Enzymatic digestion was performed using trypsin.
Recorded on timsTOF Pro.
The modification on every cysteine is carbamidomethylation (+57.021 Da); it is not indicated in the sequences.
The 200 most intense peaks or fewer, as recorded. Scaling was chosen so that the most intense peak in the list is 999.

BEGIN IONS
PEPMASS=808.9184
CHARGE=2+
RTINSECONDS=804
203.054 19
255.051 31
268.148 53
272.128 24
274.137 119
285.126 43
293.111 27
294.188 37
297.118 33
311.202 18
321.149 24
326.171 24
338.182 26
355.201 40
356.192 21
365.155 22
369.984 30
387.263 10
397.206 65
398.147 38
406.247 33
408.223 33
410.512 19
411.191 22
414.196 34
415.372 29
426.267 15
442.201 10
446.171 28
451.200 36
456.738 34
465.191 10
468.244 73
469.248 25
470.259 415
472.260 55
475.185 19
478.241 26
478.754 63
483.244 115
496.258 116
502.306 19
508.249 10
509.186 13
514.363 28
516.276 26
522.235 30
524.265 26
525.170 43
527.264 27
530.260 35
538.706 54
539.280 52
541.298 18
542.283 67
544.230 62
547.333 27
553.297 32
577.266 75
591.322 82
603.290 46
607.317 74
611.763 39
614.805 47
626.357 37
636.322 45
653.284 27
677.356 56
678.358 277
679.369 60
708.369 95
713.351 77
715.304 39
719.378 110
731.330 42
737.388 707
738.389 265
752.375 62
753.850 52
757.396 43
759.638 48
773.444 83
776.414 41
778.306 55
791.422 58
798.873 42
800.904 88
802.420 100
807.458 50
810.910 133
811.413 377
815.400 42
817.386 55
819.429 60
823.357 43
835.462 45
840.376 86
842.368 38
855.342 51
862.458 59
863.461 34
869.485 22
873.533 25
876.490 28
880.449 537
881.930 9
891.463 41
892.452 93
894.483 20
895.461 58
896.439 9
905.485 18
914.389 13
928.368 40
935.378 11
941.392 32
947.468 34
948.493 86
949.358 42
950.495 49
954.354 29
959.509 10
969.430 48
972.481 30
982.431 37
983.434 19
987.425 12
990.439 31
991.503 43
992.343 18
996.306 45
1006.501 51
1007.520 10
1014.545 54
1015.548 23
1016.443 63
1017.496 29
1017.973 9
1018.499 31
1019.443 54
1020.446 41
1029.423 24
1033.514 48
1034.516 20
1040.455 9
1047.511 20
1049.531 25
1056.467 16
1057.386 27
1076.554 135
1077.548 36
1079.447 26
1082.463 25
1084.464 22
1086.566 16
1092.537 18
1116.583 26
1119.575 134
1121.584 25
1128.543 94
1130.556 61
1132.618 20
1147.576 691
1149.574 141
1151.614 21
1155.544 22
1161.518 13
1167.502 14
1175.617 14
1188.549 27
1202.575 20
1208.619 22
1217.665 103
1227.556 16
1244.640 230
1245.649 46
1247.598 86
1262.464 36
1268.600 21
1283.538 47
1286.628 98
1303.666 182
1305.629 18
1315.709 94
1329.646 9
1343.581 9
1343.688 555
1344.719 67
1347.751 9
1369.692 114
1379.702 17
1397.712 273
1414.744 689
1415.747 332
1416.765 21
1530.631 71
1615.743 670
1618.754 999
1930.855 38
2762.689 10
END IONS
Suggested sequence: ISHASLQPGGQAPVAPS
P(correct): 99%
Other possibilities: none
Modifications: none | Peptide ends: one end was not made by the enzyme | Order taken from the database: S2-H3, L6-Q7, P8-G9, P16-S17
Annotated peaks:
b7 737.388
b12 1147.576
b15 1414.744
b14 1343.688
y10 880.449
y5 470.259
b15 isotope 1415.747
b15-NH3 1397.712
b7 isotope 738.389
b13 1244.640
b11 1076.554
y3 274.137
b5 496.258
b7-H2O 719.378
y8-H2O 708.369
a14 1315.709
b10 948.493
b6-H2O 591.322
y16++ 752.375
b12-NH3 1130.556
y10-H2O 862.458
b13 isotope 1245.649
y11-NH3 991.503
b9 891.463
y4-H2O 355.201
b11 isotope 1077.548
b11-NH3++ 530.260
y10-H2O isotope 863.461
b5-H2O 478.241
b3 338.182
y12 1121.584
y13 1208.619
y6 541.298
int PGGQAP 508.249